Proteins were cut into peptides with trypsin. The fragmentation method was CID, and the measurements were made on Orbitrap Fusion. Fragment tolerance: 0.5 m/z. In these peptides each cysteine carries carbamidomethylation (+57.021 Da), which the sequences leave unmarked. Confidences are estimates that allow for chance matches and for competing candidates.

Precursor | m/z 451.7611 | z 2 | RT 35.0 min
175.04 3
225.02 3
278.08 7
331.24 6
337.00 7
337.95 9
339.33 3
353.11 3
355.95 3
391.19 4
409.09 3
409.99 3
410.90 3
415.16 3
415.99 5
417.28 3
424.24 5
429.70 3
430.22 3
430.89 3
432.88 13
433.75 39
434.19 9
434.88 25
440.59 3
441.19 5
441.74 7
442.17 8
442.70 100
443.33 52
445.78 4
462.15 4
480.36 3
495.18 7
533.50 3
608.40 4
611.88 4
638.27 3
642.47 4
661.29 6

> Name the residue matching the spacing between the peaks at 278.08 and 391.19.
The peaks are 113.11 apart, matching leucine or isoleucine (L/I) with residue mass 113.08.

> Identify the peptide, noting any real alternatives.
#1 QIQAAIMK 98%

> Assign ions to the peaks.
225.02 b2-NH3
278.08 y2
353.11 b3-NH3
391.19 y3
424.24 b4-NH3
441.19 b4
442.70 precursor-H2O^2
462.15 y4
495.18 b5-NH3
661.29 y6

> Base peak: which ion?
The ion precursor-H2O^2 gives the peak at m/z 442.70; it corresponds to the whole peptide after loss of water.

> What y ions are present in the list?
y2, y3, y4 and y6.